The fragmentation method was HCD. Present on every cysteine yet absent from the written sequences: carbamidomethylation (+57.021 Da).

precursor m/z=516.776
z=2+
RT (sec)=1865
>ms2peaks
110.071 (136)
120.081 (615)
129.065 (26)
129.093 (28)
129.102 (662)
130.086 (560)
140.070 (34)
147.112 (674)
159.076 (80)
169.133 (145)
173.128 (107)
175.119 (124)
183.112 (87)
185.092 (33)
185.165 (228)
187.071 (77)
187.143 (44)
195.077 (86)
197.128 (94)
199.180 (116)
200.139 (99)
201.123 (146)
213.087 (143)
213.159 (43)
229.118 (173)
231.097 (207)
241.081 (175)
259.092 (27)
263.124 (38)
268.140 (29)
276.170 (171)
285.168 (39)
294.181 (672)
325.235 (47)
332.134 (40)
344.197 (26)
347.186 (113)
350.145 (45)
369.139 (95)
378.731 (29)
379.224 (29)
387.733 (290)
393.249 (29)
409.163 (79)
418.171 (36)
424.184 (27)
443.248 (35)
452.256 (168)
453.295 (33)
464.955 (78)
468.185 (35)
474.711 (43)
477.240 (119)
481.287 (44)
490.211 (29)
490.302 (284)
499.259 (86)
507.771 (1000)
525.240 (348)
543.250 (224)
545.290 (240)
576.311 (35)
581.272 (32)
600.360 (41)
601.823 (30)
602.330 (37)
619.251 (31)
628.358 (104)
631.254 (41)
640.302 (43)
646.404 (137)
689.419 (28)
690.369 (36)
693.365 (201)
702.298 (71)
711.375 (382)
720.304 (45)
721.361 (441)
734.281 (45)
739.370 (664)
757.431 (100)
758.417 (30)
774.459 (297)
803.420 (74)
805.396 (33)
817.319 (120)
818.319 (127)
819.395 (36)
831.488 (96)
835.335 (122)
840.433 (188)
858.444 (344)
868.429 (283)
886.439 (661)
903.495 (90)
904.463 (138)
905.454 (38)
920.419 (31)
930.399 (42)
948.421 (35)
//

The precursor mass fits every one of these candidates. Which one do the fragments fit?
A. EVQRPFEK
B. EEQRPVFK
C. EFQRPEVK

The answer is B, EEQRPVFK. Ion matches (b and y): 5 for A, 14 for B and 4 for C.

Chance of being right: 99%
Fragment assignments:
y1 147.112
y2 294.181
y3 393.249
y4 490.302
y5 646.404
y6 774.459
y6 2+ 387.733
y7 903.495
y7 2+ 452.256
b2 259.092
b4 543.250
b5 640.302
b6 739.370
b7 886.439
y1-H2O 129.102
y1-NH3 130.086
y2-H2O 276.170
y6-NH3 757.431
y6-NH3 2+ 379.224
y7-H2O 2+ 443.248
b2-H2O 241.081
b3-H2O 369.139
b4-H2O 525.240
b4-H2O 2+ 263.124
b6-H2O 721.361
b7-H2O 868.429
a2 231.097
a6 711.375
a7 858.444
prec-H2O 2+ 507.771
int. PV-CO 169.133
int. PV 197.128
int. QR 285.168
int. PVF 344.197
int. QRPV 481.287
immonium F 120.081